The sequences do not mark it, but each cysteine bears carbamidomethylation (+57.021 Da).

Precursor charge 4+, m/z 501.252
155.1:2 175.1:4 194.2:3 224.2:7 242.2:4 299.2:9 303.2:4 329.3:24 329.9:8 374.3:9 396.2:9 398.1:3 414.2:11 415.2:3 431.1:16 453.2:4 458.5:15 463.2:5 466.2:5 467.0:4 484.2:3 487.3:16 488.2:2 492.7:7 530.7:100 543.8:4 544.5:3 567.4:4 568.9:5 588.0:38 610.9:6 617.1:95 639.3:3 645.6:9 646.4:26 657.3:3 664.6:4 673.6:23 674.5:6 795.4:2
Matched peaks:
175.1,y1+
303.2,y3+
374.3,y4+
487.3,y5+
544.5,y6+
657.3,y7+
329.3,y7++
431.1,y13+++
530.7,y16+++
588.0,y18+++
617.1,y19+++
155.1,b2+
242.2,b3+
299.2,b4+
414.2,b5+
673.6,b14++
224.2,b3-H2O+
396.2,b5-H2O+
415.2,b5+ iso1
488.2,y5+ iso1
Hits: {"GPSGDP[+15.9949]GKPGERGHP[+15.9949]GLAGAR": "medium, 75%", "GPSGDPGKP[+15.9949]GERGHP[+15.9949]GLAGAR": "very low, 10%"}
Source protein: Collagen alpha-2(I) chain (Col1a2, Q01149)
Taxon: Mus musculus
Neutral mass: 2000.979 Da

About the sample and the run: Material from Mus musculus was analysed. Sample details: treatment: pulsed SILAC heavy lysine diet. Peptides were produced with trypsin as the protease. Fragmentation mode: CID. Low-resolution MS/MS; allow 0.5 m/z on fragment masses.